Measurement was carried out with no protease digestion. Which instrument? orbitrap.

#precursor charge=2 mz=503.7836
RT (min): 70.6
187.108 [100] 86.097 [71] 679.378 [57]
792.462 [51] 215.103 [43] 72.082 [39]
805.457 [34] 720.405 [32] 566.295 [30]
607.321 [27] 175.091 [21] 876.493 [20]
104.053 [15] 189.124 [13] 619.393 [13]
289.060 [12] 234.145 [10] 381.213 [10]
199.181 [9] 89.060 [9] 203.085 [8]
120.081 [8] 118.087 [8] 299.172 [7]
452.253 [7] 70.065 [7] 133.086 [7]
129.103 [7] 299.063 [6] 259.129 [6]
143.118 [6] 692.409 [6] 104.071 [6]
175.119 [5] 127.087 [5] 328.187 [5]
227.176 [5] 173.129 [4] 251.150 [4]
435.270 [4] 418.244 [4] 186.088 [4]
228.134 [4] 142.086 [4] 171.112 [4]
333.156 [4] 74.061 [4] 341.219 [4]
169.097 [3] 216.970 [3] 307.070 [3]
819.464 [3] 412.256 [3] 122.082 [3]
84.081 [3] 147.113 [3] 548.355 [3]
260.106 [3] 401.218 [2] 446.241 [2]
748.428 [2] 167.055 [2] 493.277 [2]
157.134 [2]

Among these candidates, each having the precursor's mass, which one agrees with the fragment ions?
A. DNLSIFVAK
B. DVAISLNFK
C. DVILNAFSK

C
Matched b and y ions stand at 1 for A, 3 for B and 9 for C.

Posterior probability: 99%
Explained peaks: 72.082 imm V; 84.081 imm K-NH3; 86.097 imm L/I; 120.081 imm F; 129.103 y1-H2O; 147.113 y1; 186.088 int(NA); 187.108 a2; 199.181 int(IL-CO); 215.103 b2; 227.176 int(IL); 228.134 int(LN); 234.145 y2; 299.172 int(LNA); 328.187 b3; 333.156 int(NAF); 341.219 int(ILN); 381.213 y3; 412.256 int(ILNA); 446.241 int(LNAF); 452.253 y4; 566.295 y5; 679.378 y6; 792.462 y7